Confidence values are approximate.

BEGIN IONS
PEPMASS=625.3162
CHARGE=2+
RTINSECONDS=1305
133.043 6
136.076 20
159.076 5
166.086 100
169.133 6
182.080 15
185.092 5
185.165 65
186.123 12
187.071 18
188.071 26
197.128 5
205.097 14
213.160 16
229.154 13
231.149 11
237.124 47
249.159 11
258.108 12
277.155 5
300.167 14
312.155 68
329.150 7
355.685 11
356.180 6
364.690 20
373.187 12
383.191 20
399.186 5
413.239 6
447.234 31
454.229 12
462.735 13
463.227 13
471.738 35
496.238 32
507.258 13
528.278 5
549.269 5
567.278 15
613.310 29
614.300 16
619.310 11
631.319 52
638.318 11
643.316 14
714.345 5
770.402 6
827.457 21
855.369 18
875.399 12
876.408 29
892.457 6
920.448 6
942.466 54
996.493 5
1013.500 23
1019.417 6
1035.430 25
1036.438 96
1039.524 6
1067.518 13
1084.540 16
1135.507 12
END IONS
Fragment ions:
- y(1), 166.086
- y(2), 237.124
- y(6), 619.310
- b(1), 186.123
- b(2), 300.167
- b(3), 447.234
- b(5), 631.319
- b(6) 2+, 364.690
- b(8), 942.466
- b(8) 2+, 471.738
- b(9), 1013.500
- b(9) 2+, 507.258
- b(10), 1084.540
- b(5)-H2O, 613.310
- b(5)-NH3, 614.300
- b(6)-H2O 2+, 355.685
- b(6)-NH3 2+, 356.180
- b(8)-H2O 2+, 462.735
- b(8)-NH3 2+, 463.227
- b(10)-NH3, 1067.518
- internal DA-CO, 159.076
- internal PV-CO, 169.133
- internal PS, 185.092
- internal DA, 187.071
- internal PV, 197.128
- internal DAA, 258.108
- internal PVD, 312.155
- internal PVDA, 383.191
- internal SPVD, 399.186
- internal PVDAA, 454.229
- internal PSPVD, 496.238
- internal PSPVDA, 567.278
Putative IDs:
1. [Carbamidomethyl]-KNFPSPVDAAF - tentative
2. K[Carbamidomethyl]NFPSPVDAAF - tentative
The site of the modification is ambiguous.
Neutral mass: 1248.618 Da

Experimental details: enzyme=chymotrypsin. Fragmentation: HCD; instrument: Q Exactive.